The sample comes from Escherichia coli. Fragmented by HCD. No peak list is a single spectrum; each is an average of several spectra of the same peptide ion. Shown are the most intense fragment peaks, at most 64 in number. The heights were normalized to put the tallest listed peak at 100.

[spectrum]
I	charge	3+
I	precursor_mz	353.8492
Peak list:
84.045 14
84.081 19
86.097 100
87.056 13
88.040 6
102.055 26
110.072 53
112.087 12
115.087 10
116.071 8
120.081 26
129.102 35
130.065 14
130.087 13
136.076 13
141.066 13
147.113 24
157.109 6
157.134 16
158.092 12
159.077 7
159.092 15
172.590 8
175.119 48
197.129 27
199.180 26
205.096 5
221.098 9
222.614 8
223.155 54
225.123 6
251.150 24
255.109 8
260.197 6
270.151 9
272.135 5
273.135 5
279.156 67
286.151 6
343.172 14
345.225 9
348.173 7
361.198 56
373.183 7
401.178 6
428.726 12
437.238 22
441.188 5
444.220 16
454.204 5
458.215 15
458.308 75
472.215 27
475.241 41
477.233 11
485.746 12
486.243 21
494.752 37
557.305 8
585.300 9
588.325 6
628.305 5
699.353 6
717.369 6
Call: ADRELNWR, probability 99%
Modified residues: none | Formula: C45H70N16O14 | Calculated mass: 1058.5257 Da | Explained intensity: 49% | From protein: UDP-glucose 4-epimerase (galE, P09147) | Position in protein: 306-313 | Organism: Escherichia coli
What each peak is:
86.10: L/I immonium
361.20: y2
175.12: y1
475.24: y3
494.75: y7^2
472.22: b4
102.06: E immonium
437.24: y6^2
486.24: y7-NH3^2
444.22: a4
458.22: y3-NH3
159.09: W immonium
84.05: E-H2O immonium
343.17: b3
87.06: N immonium
428.73: y6-NH3^2
158.09: y1-NH3
485.75: y7-H2O^2
112.09: R-NH3 immonium
585.30: b5
557.31: a5
172.59: y2-NH3^2
348.17: precursor-NH3^3
159.08: a2
401.18: internal-DRE
286.15: y4-NH3^2
717.37: y5
588.33: y4
88.04: D immonium
157.11: y1-H2O
272.14: internal-DR
454.20: b4-H2O